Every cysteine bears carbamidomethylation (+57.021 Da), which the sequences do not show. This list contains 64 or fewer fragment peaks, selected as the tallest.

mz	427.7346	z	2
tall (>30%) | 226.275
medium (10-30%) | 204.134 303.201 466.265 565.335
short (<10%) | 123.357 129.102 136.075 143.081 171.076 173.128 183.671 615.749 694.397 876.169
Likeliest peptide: STTVYVGK (very strong, 99%)
PTMs: none | Precursor mass error: +0.1 ppm | Intensity explained: 33% | Protein match: PWI domain-containing protein (CHLRE_08g375084v5, A0A2K3DHN1) | Taxon: Chlamydomonas reinhardtii | Measured neutral mass: 853.455 Da
Fragment assignments: 204.134 = y2+ | 303.201 = y3+ | 466.265 = y4+ | 565.335 = y5+ | 129.102 = y1-H2O+ | 171.076 = b2-H2O+ | 136.075 = Imm-Y

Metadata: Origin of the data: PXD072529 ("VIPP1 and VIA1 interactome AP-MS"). The study covers Synechocystis sp. PCC 6803 and Chlamydomonas reinhardtii. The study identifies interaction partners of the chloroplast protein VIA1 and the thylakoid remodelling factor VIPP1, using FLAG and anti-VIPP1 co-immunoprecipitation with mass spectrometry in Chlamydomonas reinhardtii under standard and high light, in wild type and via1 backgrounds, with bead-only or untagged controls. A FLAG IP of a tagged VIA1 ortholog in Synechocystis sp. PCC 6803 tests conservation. Sample conditions: extract: co-immunoprecipitation eluate, in-gel trypsin digest. Digestion protease: trypsin. Fragmentation technique: HCD.